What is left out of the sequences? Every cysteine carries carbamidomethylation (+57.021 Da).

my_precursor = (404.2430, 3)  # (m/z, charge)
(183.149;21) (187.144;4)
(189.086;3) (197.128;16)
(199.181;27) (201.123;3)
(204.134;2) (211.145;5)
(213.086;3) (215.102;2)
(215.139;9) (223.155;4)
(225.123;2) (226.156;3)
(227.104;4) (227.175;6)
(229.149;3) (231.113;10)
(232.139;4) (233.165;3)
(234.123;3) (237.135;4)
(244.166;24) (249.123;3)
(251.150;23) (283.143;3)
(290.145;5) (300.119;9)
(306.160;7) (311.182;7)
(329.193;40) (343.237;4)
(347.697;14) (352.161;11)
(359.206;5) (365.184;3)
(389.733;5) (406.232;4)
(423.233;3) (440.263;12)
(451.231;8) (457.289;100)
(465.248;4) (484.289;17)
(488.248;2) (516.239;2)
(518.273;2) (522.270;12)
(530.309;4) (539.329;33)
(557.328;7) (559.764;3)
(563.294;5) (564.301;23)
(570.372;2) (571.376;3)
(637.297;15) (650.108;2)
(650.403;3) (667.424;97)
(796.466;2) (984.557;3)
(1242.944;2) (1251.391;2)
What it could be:
  IISTEPLPGRK (99%)
PTMs: none | Theoretical neutral mass: 1209.7081 Da | Precursor error: -0.8 ppm | Bonds covered: 5 of 10 | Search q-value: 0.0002 | Neutral mass: 1209.707 Da
Fragment assignments:
457.289 → y4
229.149 → y4++
570.372 → y5
667.424 → y6
796.466 → y7
984.557 → y9
227.175 → b2
440.263 → y4-NH3
650.403 → y6-NH3
389.733 → y7-H2O++
199.181 → a2
311.182 → int PGR

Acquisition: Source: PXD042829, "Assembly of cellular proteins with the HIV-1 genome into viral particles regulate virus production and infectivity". Organism of origin: Homo sapiens. Sample conditions: strain: SupT1; material: Flag immunoprecipitate from cell lysate. Peptides were generated by digestion with trypsin. Source instrument: Q Exactive. Where isotope peaks gave a fragment's charge, it was converted to its singly charged m/z.